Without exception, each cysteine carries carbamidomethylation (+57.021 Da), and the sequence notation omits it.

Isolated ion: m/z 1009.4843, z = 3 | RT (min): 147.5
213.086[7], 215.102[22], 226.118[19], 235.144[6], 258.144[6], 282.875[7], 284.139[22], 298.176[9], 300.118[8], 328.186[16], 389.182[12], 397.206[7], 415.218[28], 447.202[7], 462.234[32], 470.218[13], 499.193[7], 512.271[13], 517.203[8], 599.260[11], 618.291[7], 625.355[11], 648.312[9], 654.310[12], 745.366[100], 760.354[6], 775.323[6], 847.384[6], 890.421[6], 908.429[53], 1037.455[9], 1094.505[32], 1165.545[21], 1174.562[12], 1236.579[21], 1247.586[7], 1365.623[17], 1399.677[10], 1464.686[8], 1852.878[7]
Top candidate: DVISPLPDSYSPQYVEAAWYPWWEK 99%
Modifications: none
Chemical formula: C146H196N30O41
Calculated monoisotopic mass: 3025.4174 Da
Precursor error: +4.5 ppm
Matched intensity: 87%
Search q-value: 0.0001
Source protein: Valine--tRNA ligase (VARS1, A0A671YKS2)
Residues: 300-324
Taxon: Sparus aurata
Residues whose order the peaks leave open: D1-V2, P7-S11, P12-Q13, W23-K25
Ions assigned:
745.366  y(5)
908.429  y(6)
1094.505  y(7)
462.234  y(3)
415.218  b(4)
215.102  b(2)
284.139  PW internal
1165.545  y(8)
1236.579  y(9)
226.118  PQ internal
1365.623  y(10)
328.186  b(3)
512.271  b(5)
470.218  PWW internal
1174.562  b(11)
389.182  PQY internal
599.260  PWWE internal
625.355  b(6)
1399.677  b(13)
298.176  ISP internal
648.312  y(4)
1464.686  y(11)
300.118  PDS internal
1852.878  y(14)
213.086  PD internal
397.206  b(4)-H2O
447.202  WYP internal
258.144  y(2)-H2O
890.421  y(6)-H2O

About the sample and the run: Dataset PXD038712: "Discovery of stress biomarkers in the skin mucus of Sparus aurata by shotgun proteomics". The sample was obtained from Sparus aurata. The sample: material: skin mucus; treatment: hypoxia. Protease: trypsin. Note that the instrument was Q Exactive.